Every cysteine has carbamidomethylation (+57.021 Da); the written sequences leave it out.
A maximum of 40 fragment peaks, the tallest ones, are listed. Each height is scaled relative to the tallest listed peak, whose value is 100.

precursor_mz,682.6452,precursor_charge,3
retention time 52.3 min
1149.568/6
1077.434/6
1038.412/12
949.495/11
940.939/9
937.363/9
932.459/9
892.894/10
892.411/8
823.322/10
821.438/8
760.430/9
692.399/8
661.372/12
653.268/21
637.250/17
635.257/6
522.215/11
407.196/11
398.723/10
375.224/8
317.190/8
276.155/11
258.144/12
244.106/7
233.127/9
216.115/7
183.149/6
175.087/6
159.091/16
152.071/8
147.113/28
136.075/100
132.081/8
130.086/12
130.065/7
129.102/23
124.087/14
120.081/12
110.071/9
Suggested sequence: DRYMSPM[Oxidation]EAQEFGILDK [high]
Elemental formula: C88H136N22O30S2
Error: -4.7 ppm
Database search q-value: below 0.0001
Precursor neutral mass: 2044.914 Da
Order taken from the database: D1-S5, P6-M7, E8-A9, F12-I14
Peak identities: y1 = 147.113; y3 = 375.224; y6 = 692.399; y7 = 821.438; y8 = 949.495; y10 = 1149.568; b5 = 653.268; b15^2 = 892.894; y1-H2O = 129.102; y1-NH3 = 130.086; y8-NH3 = 932.459; b5-H2O = 635.257; a3 = 407.196; imm(F) = 120.081; imm(Y) = 136.075

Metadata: Species listed for the study: Homo sapiens and Mus musculus. Digested with trypsin. Spectra were acquired by HCD fragmentation.